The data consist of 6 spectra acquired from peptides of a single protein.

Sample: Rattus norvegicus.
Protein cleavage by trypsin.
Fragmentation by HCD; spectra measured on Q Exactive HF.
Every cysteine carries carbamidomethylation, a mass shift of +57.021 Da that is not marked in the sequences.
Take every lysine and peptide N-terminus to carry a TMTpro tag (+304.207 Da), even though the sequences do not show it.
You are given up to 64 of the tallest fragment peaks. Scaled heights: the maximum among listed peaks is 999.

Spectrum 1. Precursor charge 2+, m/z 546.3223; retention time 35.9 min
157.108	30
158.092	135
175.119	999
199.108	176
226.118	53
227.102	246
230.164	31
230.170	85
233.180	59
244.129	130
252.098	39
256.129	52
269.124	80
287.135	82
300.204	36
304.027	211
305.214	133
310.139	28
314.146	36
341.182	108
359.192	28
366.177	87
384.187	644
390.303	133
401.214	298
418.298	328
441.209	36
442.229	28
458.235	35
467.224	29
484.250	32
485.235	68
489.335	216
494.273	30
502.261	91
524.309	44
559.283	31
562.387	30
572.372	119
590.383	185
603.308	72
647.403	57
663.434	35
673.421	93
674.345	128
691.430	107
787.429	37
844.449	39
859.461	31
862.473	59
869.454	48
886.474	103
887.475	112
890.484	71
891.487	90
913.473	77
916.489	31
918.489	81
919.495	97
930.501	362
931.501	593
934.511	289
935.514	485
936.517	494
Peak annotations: 175.12 y1 +R; 401.21 y3 +PE; 502.26 y4 +T; 603.31 y5 +T; 674.35 y6 +A; 418.30 b1 +L; 489.34 b2 +A; 590.38 b3 +T; 691.43 b4 +T; 157.11 y1-H2O; 158.09 y1-NH3; 287.14 y2-NH3; 384.19 y3-NH3; 484.25 y4-H2O; 485.24 y4-NH3; 572.37 b3-H2O; 673.42 b4-H2O; 390.30 a1; 562.39 a3; 663.43 a4; 199.11 internal TP; 227.10 internal PE; 305.21 cleaved tag
Putative peptide: LATTPER (very strong, 99%)

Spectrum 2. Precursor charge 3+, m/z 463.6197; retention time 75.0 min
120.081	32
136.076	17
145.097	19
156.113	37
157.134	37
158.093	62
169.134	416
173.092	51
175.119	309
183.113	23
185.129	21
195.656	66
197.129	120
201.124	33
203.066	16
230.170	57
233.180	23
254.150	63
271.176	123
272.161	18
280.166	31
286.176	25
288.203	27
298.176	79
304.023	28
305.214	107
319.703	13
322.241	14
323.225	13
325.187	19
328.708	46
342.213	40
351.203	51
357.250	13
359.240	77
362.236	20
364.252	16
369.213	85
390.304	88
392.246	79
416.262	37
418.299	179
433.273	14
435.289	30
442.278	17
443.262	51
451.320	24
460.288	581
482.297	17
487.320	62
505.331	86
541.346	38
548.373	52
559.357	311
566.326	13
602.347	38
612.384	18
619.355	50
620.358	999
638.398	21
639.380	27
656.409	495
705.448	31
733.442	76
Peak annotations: 175.12 y1 +R; 288.20 y2 +I; 359.24 y3 +A; 460.29 y4 +T; 559.36 y5 +V; 656.41 y6 +P; 328.71 y6 2+; 418.30 b1 +I; 505.33 b2 +S; 620.36 b3 +D; 733.44 b4 +I; 158.09 y1-NH3; 271.18 y2-NH3; 342.21 y3-NH3; 442.28 y4-H2O; 443.26 y4-NH3; 541.35 y5-H2O; 638.40 y6-H2O; 639.38 y6-NH3; 319.70 y6-H2O 2+; 487.32 b2-H2O; 602.35 b3-H2O; 390.30 a1; 705.45 a4; 145.10 internal TA-CO; 157.13 internal AI-CO; 169.13 internal PV-CO; 173.09 internal TA; 183.11 internal VT-H2O; 185.13 internal AI; 197.13 internal PV; 201.12 internal VT; 203.07 internal SD; 254.15 internal VTA-H2O; 272.16 internal VTA; 280.17 internal PVT-H2O; 286.18 internal TAI; 298.18 internal PVT; 369.21 internal PVTA; 482.30 internal PVTAI; 305.21 cleaved tag
Putative peptide: ISDIPVTAIR (very strong, 99%)

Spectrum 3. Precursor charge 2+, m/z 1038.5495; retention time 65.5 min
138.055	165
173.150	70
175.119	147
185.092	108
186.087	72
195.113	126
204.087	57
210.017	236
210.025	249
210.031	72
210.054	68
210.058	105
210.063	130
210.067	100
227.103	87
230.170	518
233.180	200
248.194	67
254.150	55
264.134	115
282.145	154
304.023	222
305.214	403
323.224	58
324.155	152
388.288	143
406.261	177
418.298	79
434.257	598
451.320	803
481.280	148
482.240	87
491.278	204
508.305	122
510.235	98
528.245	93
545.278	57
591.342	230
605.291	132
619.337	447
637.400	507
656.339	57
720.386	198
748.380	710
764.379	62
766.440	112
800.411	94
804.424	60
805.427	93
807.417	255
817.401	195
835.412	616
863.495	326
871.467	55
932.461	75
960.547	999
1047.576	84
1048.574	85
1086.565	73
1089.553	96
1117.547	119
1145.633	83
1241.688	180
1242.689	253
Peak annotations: 451.32 y1 +K; 637.40 y2 +W; 766.44 y3 +E; 863.50 y4 +P; 960.55 y5 +P; 1047.58 y6 +S; 1241.69 y8 +PP; 434.26 b1 +E; 491.28 b2 +G; 619.34 b3 +Q; 748.38 b4 +E; 835.41 b5 +S; 932.46 b6 +P; 817.40 b5-H2O; 406.26 a1; 591.34 a3; 720.39 a4; 807.42 a5; 185.09 internal SP; 186.09 internal GQ; 195.11 internal PP; 227.10 internal PE; 264.13 internal SPP-H2O; 282.15 internal SPP; 324.16 internal PPE; 510.24 internal PPEW; 605.29 internal PPSPPE; 305.21 cleaved tag; 1048.57 y6 13C; 1242.69 y8 13C
Putative peptide: EGQESPPSPPEWK (very strong, 99%)

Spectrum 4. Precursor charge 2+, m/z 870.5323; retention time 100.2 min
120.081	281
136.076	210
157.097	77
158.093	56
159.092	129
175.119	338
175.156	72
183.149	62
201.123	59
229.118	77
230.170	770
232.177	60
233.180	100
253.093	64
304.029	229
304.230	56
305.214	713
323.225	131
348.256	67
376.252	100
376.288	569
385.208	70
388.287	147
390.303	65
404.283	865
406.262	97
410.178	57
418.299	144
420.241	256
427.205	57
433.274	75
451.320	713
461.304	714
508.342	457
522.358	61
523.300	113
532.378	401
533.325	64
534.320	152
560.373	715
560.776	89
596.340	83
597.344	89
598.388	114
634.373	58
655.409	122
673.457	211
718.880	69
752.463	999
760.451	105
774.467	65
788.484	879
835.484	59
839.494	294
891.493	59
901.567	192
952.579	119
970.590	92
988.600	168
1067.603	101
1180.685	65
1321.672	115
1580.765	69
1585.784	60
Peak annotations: 451.32 y1 +K; 508.34 y2 +G; 655.41 y3 +F; 752.46 y4 +P; 839.49 y5 +S; 952.58 y6 +L; 1067.60 y7 +D; 1180.69 y8 +I; 404.28 b1 +V; 461.30 b2 +G; 560.37 b3 +V; 673.46 b4 +I; 788.48 b5 +D; 901.57 b6 +L; 988.60 b7 +S; 970.59 b7-H2O; 376.29 a1; 532.38 a3; 157.10 internal GV; 201.12 internal LS; 229.12 internal ID; 385.21 internal GVID; 120.08 imm. F; 305.21 cleaved tag
Putative peptide: VGVIDLSPFGK (very strong, 99%)
Further peaks fit a co-eluting peptide: DIINMLFYHDR/2 at m/z 870.96, with 175.12 y1; 427.21 y3; 533.33 b2; 760.45 b4; 891.49 b5; 1321.67 y10

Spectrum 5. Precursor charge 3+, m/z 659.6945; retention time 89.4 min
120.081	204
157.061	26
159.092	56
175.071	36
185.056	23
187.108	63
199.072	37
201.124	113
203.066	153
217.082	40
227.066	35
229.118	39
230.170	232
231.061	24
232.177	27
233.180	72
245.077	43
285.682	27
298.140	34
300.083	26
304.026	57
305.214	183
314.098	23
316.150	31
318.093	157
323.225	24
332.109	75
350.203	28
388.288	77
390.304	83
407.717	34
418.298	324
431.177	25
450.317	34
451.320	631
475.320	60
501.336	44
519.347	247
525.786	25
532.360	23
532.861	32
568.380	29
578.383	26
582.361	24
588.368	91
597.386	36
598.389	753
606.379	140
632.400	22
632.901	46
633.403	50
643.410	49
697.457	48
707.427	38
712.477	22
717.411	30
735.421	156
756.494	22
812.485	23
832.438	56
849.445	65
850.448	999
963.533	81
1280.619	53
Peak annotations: 451.32 y1 +K; 598.39 y2 +F; 697.46 y3 +V; 812.49 y4 +D; 418.30 b1 +L; 519.35 b2 +T; 606.38 b3 +S; 735.42 b4 +E; 850.45 b5 +D; 963.53 b6 +L; 1280.62 b9 +SDD; 501.34 b2-H2O; 588.37 b3-H2O; 717.41 b4-H2O; 832.44 b5-H2O; 390.30 a1; 578.38 a3; 707.43 a4; 175.07 internal SD-CO; 185.06 internal SD-H2O; 199.07 internal SE-H2O; 201.12 internal LS; 203.07 internal SD; 217.08 internal SE; 227.07 internal ED-H2O; 229.12 internal DL; 231.06 internal DD; 245.08 internal ED; 298.14 internal DLS-H2O; 300.08 internal SDD-H2O; 314.10 internal SED-H2O; 316.15 internal DLS; 318.09 internal SDD; 332.11 internal SED; 431.18 internal DLSD; 120.08 imm. F; 305.21 cleaved tag
Putative peptide: LTSEDLSDDVFK (very strong, 99%)

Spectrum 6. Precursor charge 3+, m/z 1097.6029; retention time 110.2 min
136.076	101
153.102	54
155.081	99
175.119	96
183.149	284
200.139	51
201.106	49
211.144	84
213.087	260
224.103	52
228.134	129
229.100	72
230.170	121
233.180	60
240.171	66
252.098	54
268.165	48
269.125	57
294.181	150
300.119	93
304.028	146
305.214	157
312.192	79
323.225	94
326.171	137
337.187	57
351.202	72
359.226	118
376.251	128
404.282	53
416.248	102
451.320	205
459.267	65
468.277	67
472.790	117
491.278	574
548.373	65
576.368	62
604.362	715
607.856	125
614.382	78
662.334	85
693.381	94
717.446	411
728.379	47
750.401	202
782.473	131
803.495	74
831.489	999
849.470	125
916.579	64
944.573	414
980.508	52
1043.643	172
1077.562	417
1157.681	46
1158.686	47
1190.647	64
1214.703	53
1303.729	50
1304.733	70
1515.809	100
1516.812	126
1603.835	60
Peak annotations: 175.12 y1 +R; 459.27 y4 +QGV; 693.38 y6 +PH; 750.40 y7 +G; 849.47 y8 +V; 980.51 y9 +M; 1077.56 y10 +P; 1190.65 y11 +L; 1303.73 y12 +I; 1515.81 y14 +PD; 376.25 b1 +A; 491.28 b2 +D; 604.36 b3 +I; 717.45 b4 +I; 831.49 b5 +N; 944.57 b6 +I; 1043.64 b7 +V; 1157.68 b8 +N; 1214.70 b9 +G; 576.37 a3; 803.50 a5; 916.58 a6; 155.08 internal GP; 183.15 internal PI-CO; 200.14 internal IN-CO; 201.11 internal PM-CO; 211.14 internal PI; 213.09 internal PD; 228.13 internal IN; 229.10 internal PM; 268.17 internal GPI; 269.13 internal NGP; 294.18 internal PIT-H2O; 300.12 internal SPD; 312.19 internal PIT; 326.17 internal PDI; 136.08 imm. Y; 305.21 cleaved tag; 1158.69 b8 13C; 1304.73 y12 13C; 1516.81 y14 13C
Putative peptide: ADIINIVNGPITYSPDILPMVGPHQGVR (very strong, 99%)

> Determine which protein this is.
Dimethylglycine dehydrogenase, mitochondrial (Dmgdh, Q63342).

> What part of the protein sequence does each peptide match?
EGQESPPSPPEWK (28-40), LATTPER (130-136), ADIINIVNGPITYSPDILPMVGPHQGVR (355-382), VGVIDLSPFGK (522-532), LTSEDLSDDVFK (637-648), ISDIPVTAIR (657-666).

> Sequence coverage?
81 of 857 amino acid residues (9%).